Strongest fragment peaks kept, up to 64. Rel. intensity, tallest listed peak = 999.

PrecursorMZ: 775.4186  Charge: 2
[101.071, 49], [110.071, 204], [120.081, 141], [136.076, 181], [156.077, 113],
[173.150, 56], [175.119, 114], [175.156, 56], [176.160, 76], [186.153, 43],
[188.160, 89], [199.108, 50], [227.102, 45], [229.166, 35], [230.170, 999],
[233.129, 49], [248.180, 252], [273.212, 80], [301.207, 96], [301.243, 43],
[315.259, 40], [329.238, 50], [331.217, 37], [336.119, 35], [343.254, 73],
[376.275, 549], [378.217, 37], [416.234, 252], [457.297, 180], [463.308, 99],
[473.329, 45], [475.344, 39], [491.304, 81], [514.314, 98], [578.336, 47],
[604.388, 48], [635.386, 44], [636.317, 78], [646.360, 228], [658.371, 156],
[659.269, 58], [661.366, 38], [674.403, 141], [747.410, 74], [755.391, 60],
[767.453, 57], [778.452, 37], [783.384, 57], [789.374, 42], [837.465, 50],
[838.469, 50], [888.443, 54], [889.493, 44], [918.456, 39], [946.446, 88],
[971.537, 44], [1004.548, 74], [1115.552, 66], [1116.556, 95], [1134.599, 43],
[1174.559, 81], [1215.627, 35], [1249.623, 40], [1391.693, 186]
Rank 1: [TMT6plex]-ADYGFYIDK[TMT6plex] (99%)
Modified residues: a TMT 6/10/11-plex tag on the N-terminus and a TMT 6/10/11-plex tag on K9 | Calculated mass: 1548.8230 Da | Precursor error: -0.2 ppm | Explained intensity: 47% | Protein: Sarcosine dehydrogenase, mitochondrial (SARDH, A0A669CEX4) | Residues: 870-878
Identified fragments: 230.170 [tag ion], 376.275 [y(1)+], 416.234 [b(2)+], 136.076 [immonium Y], 120.081 [immonium F], 301.207 [b(1)+], 946.446 [b(6)+], 1174.559 [b(8)+], 491.304 [y(2)+], 273.212 [a(1)+], 636.317 [b(4)+], 755.391 [a(5)+], 783.384 [b(5)+], 767.453 [y(4)+], 604.388 [y(3)+], 971.537 [y(6)+], 1134.599 [y(7)+], 1249.623 [y(8)+], 918.456 [a(6)+], 336.119 [internal DYG]

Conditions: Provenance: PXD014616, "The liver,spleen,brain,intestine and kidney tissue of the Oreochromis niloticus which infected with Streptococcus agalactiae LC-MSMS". The sample was taken from Oreochromis niloticus niloticus. Recorded for this sample: fraction: 10. The proteins were cleaved with trypsin. Peptides were fragmented with HCD and the spectra were recorded on Q Exactive.